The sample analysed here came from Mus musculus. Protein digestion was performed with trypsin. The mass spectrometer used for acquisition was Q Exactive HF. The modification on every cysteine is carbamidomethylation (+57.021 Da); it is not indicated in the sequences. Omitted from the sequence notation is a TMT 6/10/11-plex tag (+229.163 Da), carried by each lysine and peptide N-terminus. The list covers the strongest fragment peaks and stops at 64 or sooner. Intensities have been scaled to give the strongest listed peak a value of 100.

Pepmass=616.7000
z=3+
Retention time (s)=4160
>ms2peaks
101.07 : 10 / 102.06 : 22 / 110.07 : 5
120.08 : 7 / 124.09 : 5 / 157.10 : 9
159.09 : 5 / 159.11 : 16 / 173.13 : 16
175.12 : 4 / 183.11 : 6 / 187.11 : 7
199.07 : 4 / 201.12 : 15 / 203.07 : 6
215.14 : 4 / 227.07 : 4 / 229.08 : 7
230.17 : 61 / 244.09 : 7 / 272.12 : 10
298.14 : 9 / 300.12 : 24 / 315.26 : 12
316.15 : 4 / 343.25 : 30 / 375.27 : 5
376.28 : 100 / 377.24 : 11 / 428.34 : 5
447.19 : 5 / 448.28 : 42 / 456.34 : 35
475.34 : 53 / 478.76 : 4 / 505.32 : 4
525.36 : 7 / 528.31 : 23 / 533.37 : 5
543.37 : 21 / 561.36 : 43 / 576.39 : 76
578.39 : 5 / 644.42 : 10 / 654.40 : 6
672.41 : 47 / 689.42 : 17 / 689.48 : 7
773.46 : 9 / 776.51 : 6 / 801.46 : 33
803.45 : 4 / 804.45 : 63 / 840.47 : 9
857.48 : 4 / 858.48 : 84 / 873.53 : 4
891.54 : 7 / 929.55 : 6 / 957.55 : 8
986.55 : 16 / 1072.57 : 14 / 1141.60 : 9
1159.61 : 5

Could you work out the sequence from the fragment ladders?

The precursor has m/z 616.7000 and charge 3+, which gives a neutral mass of 1847.078 Da.

Beginning at water plus a proton (19.018), read the y ions from the C-terminus:
y1 376.28: +357.26 = K(+229.16)
y2 475.34: +99.06 = V
y3 576.39: +101.05 = T
y4 689.48: +113.09 = L/I
y5 776.51: +87.03 = S
y6 891.54: +115.03 = D
Gap between the last y ion and the whole peptide (MH+): 956.55 = an unresolved gap

b ladder from the N-terminus, baseline proton = 1.007:
b1 343.25: +342.24 = L/I with the terminal +229.16
b2 456.34: +113.09 = L/I
b3 543.37: +87.03 = S
b4 672.41: +129.04 = E
b5 801.46: +129.05 = E
b6 858.48: +57.02 = G
b7 957.55: +99.07 = V
b8 1072.57: +115.02 = D
b9 1159.61: +87.04 = S

The peptide in the match is LISEEGVDSLTVK, at 1847.066 Da by calculation. The ladders do not distinguish L from I.

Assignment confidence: firm
Labelled peaks:
376.28: y1
475.34: y2
576.39: y3
689.48: y4
776.51: y5
891.54: y6
343.25: b1
456.34: b2
543.37: b3
672.41: b4
801.46: b5
858.48: b6
957.55: b7
1072.57: b8
1159.61: b9
873.53: y6-18
525.36: b3-18
654.40: b4-18
840.47: b6-18
1141.60: b9-18
315.26: a1
428.34: a2
644.42: a4
773.46: a5
929.55: a7
157.10: GV internal
173.13: IS-28 internal
183.11: IS-18 internal
201.12: IS internal
203.07: DS internal
215.14: LT internal
272.12: GVD internal
298.14: DSL-18 internal
316.15: DSL internal
102.06: imm E
230.17: whole tag